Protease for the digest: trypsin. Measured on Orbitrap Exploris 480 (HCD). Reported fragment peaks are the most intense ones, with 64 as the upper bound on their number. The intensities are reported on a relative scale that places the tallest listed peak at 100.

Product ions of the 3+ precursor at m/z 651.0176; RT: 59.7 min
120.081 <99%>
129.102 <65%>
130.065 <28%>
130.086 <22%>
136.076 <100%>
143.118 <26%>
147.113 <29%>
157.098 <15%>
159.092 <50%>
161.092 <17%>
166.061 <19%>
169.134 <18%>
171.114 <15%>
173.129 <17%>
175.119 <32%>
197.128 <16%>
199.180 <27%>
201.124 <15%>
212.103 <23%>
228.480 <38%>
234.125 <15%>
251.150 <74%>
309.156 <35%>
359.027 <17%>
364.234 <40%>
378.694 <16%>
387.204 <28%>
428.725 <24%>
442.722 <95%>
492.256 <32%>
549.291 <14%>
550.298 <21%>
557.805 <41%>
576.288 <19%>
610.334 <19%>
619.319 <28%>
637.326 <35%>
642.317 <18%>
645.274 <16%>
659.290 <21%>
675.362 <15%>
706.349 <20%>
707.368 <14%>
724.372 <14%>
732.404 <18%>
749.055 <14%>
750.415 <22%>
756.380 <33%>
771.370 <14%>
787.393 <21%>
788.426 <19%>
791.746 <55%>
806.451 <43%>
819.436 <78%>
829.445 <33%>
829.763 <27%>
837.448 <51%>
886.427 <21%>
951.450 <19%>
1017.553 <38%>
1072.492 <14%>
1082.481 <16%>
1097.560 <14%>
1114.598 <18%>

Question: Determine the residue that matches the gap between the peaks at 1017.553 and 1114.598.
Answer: The spacing of 97.045 matches proline (P), whose residue mass is 97.053.

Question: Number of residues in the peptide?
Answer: 18 residues long.

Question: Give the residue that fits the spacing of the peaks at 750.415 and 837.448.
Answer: Gap: 87.033 | Match: serine (S) | Residue mass: 87.032

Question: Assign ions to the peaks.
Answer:
610.33  y5
806.45  y7 +PV
1017.55  y9 +PN
1114.60  y10 +P
557.81  y10^2+
251.15  b2 +IH
364.23  b3 +I
550.30  b5 +GE
637.33  b6 +S
750.42  b7 +L
837.45  b8 +S
549.29  y10-NH3^2+
619.32  b6-H2O
732.40  b7-H2O
819.44  b8-H2O
309.16  internal-PPN
576.29  internal-PVNHQ
675.36  internal-PVNHQV

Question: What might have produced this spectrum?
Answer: IHIGESLSPPNPVNHQVL - near certain, 99%